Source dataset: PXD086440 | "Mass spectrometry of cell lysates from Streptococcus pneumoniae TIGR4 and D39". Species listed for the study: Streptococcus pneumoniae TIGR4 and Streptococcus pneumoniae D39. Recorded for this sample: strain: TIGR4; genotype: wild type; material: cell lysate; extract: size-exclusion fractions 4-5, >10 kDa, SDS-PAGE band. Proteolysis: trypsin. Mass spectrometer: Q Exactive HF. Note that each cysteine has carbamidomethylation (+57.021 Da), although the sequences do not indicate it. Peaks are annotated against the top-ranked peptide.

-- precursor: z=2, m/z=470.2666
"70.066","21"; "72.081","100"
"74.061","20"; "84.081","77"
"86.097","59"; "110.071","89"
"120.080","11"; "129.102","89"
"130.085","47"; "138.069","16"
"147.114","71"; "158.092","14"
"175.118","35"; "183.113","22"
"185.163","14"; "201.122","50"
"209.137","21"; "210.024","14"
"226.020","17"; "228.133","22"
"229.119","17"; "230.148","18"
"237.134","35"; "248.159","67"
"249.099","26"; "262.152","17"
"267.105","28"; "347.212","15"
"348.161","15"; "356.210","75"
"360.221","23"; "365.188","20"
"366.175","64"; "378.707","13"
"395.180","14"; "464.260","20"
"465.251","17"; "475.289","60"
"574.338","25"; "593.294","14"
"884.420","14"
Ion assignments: 72.081 = imm. V, 74.061 = imm. T, 84.081 = imm. K-NH3, 110.071 = imm. H, 129.102 = y1-H2O, 130.085 = y1-NH3, 147.114 = y1, 201.122 = a2, 228.133 = internal VGA, 229.119 = b2, 230.148 = y2-H2O, 237.134 = internal HV, 248.159 = y2, 347.212 = y7-H2O(2+), 348.161 = b3-H2O, 356.210 = y7(2+), 366.175 = b3, 465.251 = b4, 475.289 = y5, 593.294 = b6
Call: VEHVGAVTK [near certain, 99%]
Formula: C41H70N12O13
Theoretical neutral mass: 938.5185 Da
Share of listed intensity explained: 68%
Backbone bonds with an ion: 6 of 8
Taxon: Streptococcus pneumoniae
Precursor neutral mass: 938.519 Da